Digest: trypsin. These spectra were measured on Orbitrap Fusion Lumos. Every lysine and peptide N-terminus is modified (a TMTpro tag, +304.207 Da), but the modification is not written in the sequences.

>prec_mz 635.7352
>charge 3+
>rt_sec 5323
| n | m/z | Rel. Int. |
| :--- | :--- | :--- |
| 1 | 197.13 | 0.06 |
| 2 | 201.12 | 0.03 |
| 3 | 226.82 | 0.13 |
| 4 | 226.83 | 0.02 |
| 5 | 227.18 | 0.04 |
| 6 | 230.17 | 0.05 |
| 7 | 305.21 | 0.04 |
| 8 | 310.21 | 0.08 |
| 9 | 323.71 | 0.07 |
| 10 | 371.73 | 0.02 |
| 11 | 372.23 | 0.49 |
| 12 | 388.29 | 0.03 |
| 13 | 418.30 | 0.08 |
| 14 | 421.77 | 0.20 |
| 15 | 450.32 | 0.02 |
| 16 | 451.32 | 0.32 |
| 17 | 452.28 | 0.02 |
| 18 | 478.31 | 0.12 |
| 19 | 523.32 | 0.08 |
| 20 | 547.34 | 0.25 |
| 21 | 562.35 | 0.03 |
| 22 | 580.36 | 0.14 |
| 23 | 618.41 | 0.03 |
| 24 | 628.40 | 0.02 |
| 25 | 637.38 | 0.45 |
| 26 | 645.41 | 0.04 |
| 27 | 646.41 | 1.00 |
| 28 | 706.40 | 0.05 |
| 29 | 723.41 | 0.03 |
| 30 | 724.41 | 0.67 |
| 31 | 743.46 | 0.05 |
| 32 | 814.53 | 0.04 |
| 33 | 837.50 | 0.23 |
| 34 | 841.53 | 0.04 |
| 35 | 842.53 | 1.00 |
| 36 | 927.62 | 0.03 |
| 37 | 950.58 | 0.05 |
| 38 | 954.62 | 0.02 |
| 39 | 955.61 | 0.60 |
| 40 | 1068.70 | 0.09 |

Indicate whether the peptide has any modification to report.
No modification to report.

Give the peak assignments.
y1 at 451.32, y2 at 580.36, y3 at 637.38, y4 at 724.41, y5 at 837.50, y6 at 950.58, b1 at 418.30, b2 at 547.34, b3 at 646.41, b4 at 743.46, b5 at 842.53, b6 at 955.61, b7 at 1068.70, y2-H2O at 562.35, y4-H2O at 706.40, b3-H2O at 628.40, a3 at 618.41, a5 at 814.53, a6 at 927.62, int VP at 197.13, int IS at 201.12, int LI at 227.18, int PVL at 310.21, tag ion at 305.21

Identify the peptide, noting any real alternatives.
IEVPVLIISGEK (99%)

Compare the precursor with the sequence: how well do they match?
Against the calculated m/z of 635.7354, the error is -0.3 ppm.